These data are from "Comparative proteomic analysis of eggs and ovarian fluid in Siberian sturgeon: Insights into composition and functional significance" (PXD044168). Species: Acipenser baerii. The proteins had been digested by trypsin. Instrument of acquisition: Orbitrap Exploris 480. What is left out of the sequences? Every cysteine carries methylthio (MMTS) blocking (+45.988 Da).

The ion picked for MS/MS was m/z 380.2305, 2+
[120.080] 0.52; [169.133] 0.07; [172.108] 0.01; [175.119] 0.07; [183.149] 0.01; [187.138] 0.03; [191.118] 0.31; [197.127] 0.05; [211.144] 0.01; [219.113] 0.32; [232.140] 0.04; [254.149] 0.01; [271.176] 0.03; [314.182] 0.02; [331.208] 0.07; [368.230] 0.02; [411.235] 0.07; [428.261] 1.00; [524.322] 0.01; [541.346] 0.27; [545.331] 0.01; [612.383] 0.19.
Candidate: FALPVGR (firm)
Modified residues: none
Formula: C36H58N10O8
Calculated mass: 758.4439 Da
Bond coverage: 6 of 6
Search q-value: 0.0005
Protein match: Vitellogenin-like (AOXY_G13922, A0AAD8G1Q3)
Location: 1455-1461
Specificity: one end was not made by the enzyme
Order not shown by the fragments: none
Marked peaks: 120.080 = F immonium; 169.133 = int(PV-CO); 175.119 = y1; 183.149 = int(LP-CO); 191.118 = a2; 197.127 = int(PV); 211.144 = int(LP); 219.113 = b2; 232.140 = y2; 254.149 = int(PVG); 271.176 = y5(2+); 331.208 = y3; 411.235 = b4-H2O; 428.261 = y4; 524.322 = y5-NH3; 541.346 = y5; 612.383 = y6